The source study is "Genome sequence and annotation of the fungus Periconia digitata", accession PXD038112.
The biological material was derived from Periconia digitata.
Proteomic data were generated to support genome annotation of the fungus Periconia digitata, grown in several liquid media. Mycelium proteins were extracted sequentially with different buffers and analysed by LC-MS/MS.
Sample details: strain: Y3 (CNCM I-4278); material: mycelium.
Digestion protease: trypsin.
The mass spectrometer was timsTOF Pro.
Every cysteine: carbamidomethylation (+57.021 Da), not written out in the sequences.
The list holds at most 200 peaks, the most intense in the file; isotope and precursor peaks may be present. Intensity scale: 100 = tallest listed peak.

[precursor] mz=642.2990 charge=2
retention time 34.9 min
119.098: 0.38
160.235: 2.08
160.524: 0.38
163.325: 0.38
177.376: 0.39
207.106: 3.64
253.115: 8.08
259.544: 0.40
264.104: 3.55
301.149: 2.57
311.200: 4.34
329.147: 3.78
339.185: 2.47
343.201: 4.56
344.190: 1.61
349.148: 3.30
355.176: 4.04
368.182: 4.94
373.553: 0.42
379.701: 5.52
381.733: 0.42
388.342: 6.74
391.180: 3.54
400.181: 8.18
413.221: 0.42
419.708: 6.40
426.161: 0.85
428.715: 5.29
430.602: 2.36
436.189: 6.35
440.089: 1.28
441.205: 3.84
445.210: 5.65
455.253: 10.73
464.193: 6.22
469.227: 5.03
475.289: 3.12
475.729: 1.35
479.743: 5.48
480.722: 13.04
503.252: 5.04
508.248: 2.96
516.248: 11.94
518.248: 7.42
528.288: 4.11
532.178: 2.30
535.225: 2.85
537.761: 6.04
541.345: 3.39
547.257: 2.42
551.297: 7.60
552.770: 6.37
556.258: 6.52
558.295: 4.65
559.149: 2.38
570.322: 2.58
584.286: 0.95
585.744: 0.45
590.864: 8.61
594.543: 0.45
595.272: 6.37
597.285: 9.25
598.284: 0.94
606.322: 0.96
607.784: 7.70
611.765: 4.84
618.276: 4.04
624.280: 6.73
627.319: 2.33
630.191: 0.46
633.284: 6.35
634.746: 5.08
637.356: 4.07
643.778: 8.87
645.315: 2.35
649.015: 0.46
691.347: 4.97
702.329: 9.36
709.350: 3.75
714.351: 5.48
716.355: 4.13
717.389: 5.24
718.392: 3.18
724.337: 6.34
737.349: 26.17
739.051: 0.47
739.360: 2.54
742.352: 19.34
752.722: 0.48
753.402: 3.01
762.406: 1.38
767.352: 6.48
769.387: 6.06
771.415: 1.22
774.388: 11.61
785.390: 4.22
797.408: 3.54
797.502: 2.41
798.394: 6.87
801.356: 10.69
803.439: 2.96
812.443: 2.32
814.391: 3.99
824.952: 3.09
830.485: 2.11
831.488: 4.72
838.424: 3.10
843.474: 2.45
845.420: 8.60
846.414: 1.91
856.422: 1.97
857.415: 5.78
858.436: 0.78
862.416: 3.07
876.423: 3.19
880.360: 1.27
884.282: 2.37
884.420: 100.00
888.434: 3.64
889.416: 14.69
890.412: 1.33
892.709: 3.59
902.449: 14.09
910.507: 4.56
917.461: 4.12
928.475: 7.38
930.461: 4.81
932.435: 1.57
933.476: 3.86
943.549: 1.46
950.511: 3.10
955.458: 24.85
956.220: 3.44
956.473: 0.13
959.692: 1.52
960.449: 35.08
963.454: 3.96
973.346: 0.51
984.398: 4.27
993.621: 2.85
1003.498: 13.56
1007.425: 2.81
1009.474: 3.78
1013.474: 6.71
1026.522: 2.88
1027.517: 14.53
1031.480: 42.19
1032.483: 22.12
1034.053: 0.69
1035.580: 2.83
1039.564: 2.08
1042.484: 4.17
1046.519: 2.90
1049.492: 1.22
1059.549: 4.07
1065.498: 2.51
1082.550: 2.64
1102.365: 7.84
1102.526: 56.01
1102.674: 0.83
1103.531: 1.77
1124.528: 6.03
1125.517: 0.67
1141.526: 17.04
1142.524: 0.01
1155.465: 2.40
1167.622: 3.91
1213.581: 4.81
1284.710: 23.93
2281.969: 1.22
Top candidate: AADAASHLFFAY [0.99]
PTMs: none; Elemental formula: C61H82N14O17; Calculated mass: 1282.5982 Da; Error: -11.5 ppm; Backbone bonds with an ion: 9 of 11; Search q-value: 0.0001; Protein's organism: Periconia digitata
Fragment assignments: b9 (884.420), b11 (1102.526), b10 (1031.480), b8 (737.349), y8 (955.458), b10 iso1 (1032.483), y10 (1141.526), a10 (1003.498), b10++ (516.248), b5 (400.181), y2 (253.115), b7 (624.280), b10-H2O (1013.474), y8-H2O++ (469.227), b4 (329.147), y6 (797.408), a4 (301.149), y4 (547.257), a9 (856.422), b11 iso1 (1103.531), y10 iso1 (1142.524)